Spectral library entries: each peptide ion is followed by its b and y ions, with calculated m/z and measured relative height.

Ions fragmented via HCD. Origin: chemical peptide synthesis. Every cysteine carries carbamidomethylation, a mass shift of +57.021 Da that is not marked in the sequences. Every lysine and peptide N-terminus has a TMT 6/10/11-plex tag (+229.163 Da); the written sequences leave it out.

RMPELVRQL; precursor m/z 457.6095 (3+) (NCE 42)
[132.1019,137] = y1
[193.6393,725] = b1++
[259.1595,63] = b2++
[260.1605,53] = y2
[307.6859,74] = b3++
[372.2072,999] = b4++
[386.2713,126] = b1
[416.2616,147] = y3
[427.7584,21] = y7++
[428.7492,515] = b5++
[478.2834,273] = b6++
[515.3300,547] = y4
[517.3118,53] = b2
[556.3340,84] = b7++
[614.3646,32] = b3
[628.4141,337] = y5
[743.4072,147] = b4
[757.4567,158] = y6
[854.5094,200] = y7
[856.4912,116] = b5
[955.5596,32] = b6
[985.5499,42] = y8

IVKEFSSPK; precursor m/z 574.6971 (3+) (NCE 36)
[237.1679,50] = y2++
[343.2543,519] = b1
[376.2757,270] = y1
[400.2939,210] = b3++
[442.3227,250] = b2
[464.8152,749] = b4++
[473.3285,999] = y2
[538.3494,460] = b5++
[560.3605,420] = y3
[581.8654,440] = b6++
[625.3815,490] = b7++
[640.8843,410] = y7++
[647.3926,490] = y4
[690.4186,869] = y8++
[794.4610,450] = y5
[923.5035,230] = y6
[928.6232,70] = b4
[1162.7236,80] = b6
[1249.7556,130] = b7

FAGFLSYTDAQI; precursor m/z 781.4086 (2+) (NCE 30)
[260.1605,240] = y2
[331.1976,60] = y3
[377.2386,80] = b1
[448.2757,80] = b2
[505.2972,110] = b3
[652.3656,579] = b4
[765.4497,969] = b5
[852.4817,999] = b6
[1015.5450,300] = b7
[1116.5928,140] = b8
[1231.6196,440] = b9
[1302.6567,230] = b10

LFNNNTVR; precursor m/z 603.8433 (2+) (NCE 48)
[175.1190,999] = y1
[274.1874,230] = y2
[343.2543,789] = b1
[375.2350,100] = y3
[489.2780,50] = y4
[490.3227,350] = b2
[604.3656,500] = b3
[717.3638,50] = y6
[718.4086,370] = b4
[832.4515,110] = b5
[864.4323,130] = y7

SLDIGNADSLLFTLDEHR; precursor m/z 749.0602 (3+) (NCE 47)
[175.1190,290] = y1
[312.1779,260] = y2
[317.2022,130] = b1
[430.2863,100] = b2
[441.2205,170] = y3
[459.2274,10] = y7++
[545.3132,999] = b3
[556.2474,60] = y4
[658.3973,220] = b4
[669.3315,50] = y5
[715.4188,290] = b5
[770.3792,90] = y6
[829.4617,180] = b6
[900.4988,40] = b7
[917.4476,110] = y7
[1015.5258,90] = b8
[1030.5316,50] = y8
[1102.5577,40] = b9

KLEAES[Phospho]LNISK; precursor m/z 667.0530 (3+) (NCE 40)
[294.2177,200] = b1++
[350.7597,140] = b2++
[376.2757,559] = y1
[415.2810,729] = b3++
[450.7996,250] = b4++
[463.3078,999] = y2
[515.3209,420] = b5++
[576.3918,330] = y3
[587.4281,170] = b1
[690.4348,340] = y4
[700.5121,40] = b2
[712.3835,20] = b8++
[803.5188,80] = y5
[829.5547,120] = b3
[900.5919,50] = b4
[1029.6345,60] = b5

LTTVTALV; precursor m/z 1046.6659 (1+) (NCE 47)
[343.2543,999] = b1
[444.3019,849] = b2
[545.3496,460] = b3
[644.4180,120] = b4
[745.4657,60] = b5

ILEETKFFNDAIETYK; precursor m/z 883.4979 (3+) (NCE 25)
[343.2543,164] = b1
[376.2757,137] = y1
[456.3383,55] = b2
[539.3391,96] = y2
[585.3809,55] = b3
[586.8682,123] = b6++
[640.3867,178] = y3
[660.4024,96] = b7++
[733.9366,192] = b8++
[769.4293,301] = y4
[790.9581,137] = b9++
[815.4712,27] = b5
[848.4716,999] = b10++
[917.5112,55] = y11++
[940.5321,452] = b12++
[953.5505,493] = y6
[968.0350,150] = y12++
[1005.0534,301] = b13++
[1032.5563,110] = y13++
[1055.5773,150] = b14++
[1097.0776,110] = y14++
[1137.1089,68] = b15++
[1153.6196,274] = y15++
[1182.6204,96] = y8
[1329.6888,41] = y9
[1476.7572,27] = y10

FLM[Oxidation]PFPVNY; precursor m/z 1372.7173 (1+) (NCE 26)
[296.1241,20] = y2
[377.2386,70] = b1
[490.3227,200] = b2
[492.2453,240] = y4
[637.3581,769] = b3
[639.3137,30] = y5
[734.4108,40] = b4
[736.3665,410] = y6
[881.4792,999] = b5
[883.4019,90] = y7
[978.5320,20] = b6
[996.4859,40] = y8
[1077.6005,350] = b7
[1191.6433,270] = b8

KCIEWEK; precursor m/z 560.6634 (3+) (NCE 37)
[294.2177,190] = b1++
[374.2330,430] = b2++
[376.2757,599] = y1
[430.7751,400] = b3++
[495.2964,999] = b4++
[505.3183,599] = y2
[587.4281,130] = b1
[588.3360,260] = b5++
[652.8573,480] = b6++
[691.3976,899] = y3
[747.4587,130] = b2
[820.4402,689] = y4
[860.5428,90] = b3
[933.5243,180] = y5
[989.5854,270] = b4
[1093.5549,270] = y6
[1175.6647,90] = b5
[1304.7073,90] = b6

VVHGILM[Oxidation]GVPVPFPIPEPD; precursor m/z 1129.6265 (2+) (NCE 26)
[231.0975,849] = y2
[360.1401,20] = y3
[457.1929,999] = y4
[565.3660,40] = b3
[570.2770,20] = y5
[576.3441,150] = b9++
[624.8704,20] = b10++
[667.3297,430] = y6
[674.4047,280] = b11++
[722.9310,10] = b12++
[735.4715,40] = b5
[796.4652,270] = b13++
[814.3981,20] = y7
[844.9916,50] = b14++
[848.5555,40] = b6
[901.5336,519] = b15++
[911.4509,490] = y8
[995.5909,40] = b7
[1010.5193,10] = y9
[1014.5813,200] = b17++
[1052.6124,30] = b8
[1107.5721,210] = y10
[1151.6808,559] = b9
[1263.6620,10] = y12
[1347.8020,579] = b11
[1591.9232,160] = b13
[1802.0601,140] = b15

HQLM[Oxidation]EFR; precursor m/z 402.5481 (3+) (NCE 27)
[175.1190,108] = y1
[184.1182,162] = b1++
[248.1475,945] = b2++
[299.6363,54] = y4++
[304.6895,297] = b3++
[322.1874,419] = y2
[356.1783,81] = y5++
[367.2291,999] = b1
[378.2072,189] = b4++
[420.2076,27] = y6++
[442.7285,95] = b5++
[451.2299,378] = y3
[495.2877,594] = b2
[516.2627,13] = b6++
[598.2654,513] = y4
[608.3718,81] = b3
[711.3494,149] = y5
[839.4080,13] = y6

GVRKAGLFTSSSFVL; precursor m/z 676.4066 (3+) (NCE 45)
[132.1019,558] = y1
[231.1703,789] = y2
[287.1917,179] = b1
[386.2601,231] = b2
[450.3132,84] = b4++
[485.8317,147] = b5++
[514.3425,410] = b6++
[542.3612,221] = b3
[570.8845,747] = b7++
[644.4187,925] = b8++
[694.9426,936] = b9++
[738.4586,999] = b10++
[781.9746,715] = b11++
[825.4906,200] = b12++